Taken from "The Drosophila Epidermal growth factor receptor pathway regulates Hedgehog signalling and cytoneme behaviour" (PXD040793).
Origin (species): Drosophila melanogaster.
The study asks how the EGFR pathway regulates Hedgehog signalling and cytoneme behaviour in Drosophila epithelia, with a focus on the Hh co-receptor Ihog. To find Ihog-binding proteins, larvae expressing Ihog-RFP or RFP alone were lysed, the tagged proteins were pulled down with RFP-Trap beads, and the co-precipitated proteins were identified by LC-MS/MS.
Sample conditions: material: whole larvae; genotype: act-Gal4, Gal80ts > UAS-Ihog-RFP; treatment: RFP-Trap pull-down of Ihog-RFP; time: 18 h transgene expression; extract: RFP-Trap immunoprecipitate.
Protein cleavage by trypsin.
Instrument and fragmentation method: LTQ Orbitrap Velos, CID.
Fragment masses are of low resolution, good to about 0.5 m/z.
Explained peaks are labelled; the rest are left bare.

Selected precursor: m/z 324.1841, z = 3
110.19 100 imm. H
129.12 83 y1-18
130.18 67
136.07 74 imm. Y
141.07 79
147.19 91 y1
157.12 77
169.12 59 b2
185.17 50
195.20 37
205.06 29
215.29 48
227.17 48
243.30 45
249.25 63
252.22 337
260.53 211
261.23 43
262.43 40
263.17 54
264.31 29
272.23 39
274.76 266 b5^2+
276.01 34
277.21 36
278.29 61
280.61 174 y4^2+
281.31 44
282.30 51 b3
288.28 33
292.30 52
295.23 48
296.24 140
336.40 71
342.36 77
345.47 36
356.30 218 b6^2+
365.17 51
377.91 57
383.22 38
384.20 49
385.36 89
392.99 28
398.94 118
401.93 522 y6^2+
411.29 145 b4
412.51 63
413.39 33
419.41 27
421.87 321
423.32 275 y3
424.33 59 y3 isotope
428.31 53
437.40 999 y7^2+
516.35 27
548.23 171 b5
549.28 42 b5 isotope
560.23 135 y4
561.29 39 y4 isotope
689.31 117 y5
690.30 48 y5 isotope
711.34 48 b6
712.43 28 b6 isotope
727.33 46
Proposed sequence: PALEHYIK (prob. 99%)
Modified residues: none
Chemical formula: C46H71N11O12
Monoisotopic mass: 969.5284 Da
Backbone bonds with an ion: 7 of 7
Taxon: Drosophila melanogaster
Precursor neutral mass: 969.530 Da